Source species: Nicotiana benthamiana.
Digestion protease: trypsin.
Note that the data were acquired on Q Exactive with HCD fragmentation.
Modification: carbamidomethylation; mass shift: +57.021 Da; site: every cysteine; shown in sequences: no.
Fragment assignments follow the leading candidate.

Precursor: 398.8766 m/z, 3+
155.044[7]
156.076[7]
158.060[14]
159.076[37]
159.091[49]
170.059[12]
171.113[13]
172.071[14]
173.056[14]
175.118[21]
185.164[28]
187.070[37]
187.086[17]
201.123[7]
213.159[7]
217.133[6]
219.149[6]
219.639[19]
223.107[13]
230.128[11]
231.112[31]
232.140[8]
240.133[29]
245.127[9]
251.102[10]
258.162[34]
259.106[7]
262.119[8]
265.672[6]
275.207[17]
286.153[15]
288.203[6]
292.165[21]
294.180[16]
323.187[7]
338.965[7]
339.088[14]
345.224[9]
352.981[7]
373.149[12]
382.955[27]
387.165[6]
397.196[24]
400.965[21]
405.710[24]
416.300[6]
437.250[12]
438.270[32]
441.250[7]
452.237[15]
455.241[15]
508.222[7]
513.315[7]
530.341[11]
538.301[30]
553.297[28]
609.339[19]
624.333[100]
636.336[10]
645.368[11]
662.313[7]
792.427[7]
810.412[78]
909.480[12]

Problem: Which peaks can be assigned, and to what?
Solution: {"y_2": 275.207, "y_3": 438.270, "y_3 2+": 219.639, "y_4": 553.297, "y_5": 624.333, "y_6": 810.412, "y_6 2+": 405.710, "y_7": 909.480, "y_7 2+": 455.241, "b_2": 173.056, "y_6-NH3 2+": 397.196, "b_2-H2O": 155.044, "int WAD": 373.149, "imm. W": 159.091}

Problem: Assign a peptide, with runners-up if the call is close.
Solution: DGIVWADYKK, very high

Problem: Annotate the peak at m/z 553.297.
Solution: The peak at m/z 553.297 is y_4: the last 4 residues (DYKK), charge 1+.

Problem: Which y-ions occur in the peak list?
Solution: y2, y3, y4, y5, y6 and y7.